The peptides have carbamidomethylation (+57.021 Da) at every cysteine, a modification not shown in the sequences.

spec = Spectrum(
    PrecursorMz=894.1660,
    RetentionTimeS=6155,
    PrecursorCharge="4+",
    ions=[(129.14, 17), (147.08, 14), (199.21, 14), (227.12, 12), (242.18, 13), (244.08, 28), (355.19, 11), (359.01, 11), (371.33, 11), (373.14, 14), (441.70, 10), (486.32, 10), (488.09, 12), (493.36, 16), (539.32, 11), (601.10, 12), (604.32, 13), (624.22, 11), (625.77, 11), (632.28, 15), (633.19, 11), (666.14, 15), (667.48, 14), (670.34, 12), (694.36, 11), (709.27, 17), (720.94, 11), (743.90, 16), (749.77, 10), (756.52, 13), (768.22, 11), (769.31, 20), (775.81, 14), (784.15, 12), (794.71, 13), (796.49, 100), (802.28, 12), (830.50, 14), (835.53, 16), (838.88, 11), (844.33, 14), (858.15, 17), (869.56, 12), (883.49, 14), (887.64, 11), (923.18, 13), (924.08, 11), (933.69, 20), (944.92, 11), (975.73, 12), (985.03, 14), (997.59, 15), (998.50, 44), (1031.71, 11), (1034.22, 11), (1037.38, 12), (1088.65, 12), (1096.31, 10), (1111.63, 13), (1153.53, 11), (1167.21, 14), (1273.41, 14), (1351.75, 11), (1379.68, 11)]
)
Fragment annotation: 147.08 = y1; 244.08 = y2; 373.14 = y3; 488.09 = y4; 601.10 = y5; 768.22 = y6; 1096.31 = y9; 1034.22 = y17(2+); 227.12 = b2; 493.36 = b4; 1037.38 = b9; 1379.68 = b12; 933.69 = b16(2+); 129.14 = y1-H2O; 355.19 = y3-H2O; 670.34 = y6-H3PO4; 769.31 = y7-H3PO4; 883.49 = y8-H3PO4; 1111.63 = y10-H3PO4; 985.03 = y17-H3PO4(2+); 199.21 = a2
Peptide call: IIEHSDVENENVKDNEELQEIDNVS(ph)LDEPK (almost certain)
Modifications: phosphorylation on S25
Molecular formula: C146H234N39O63P
Calculated mass: 3572.6043 Da
Mass error: +8.5 ppm
Share of listed intensity explained: 31%
Bond coverage: 13 of 29
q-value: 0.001
Organism: Saccharomyces cerevisiae
Stretches of unproven order: E3-H4, S5-N9, E10-V12, D14-E16, E17-I21, D22-V24

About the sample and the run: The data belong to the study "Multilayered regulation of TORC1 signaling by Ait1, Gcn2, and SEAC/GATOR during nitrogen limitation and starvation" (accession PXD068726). Sample: Saccharomyces cerevisiae. The study examines how the TORC1 regulators Ait1, Gcn2 and SEAC/GATOR tune TORC1 signalling in budding yeast as cells shift from glutamine to proline medium and then to complete nitrogen starvation. Phosphoproteomics, with total protein measured from the enrichment flow-through, is compared across mutant strains and nitrogen conditions. Proteolysis: trypsin. Spectra were acquired on Orbitrap Fusion Lumos. Fragment masses are of low resolution, good to about 0.5 m/z.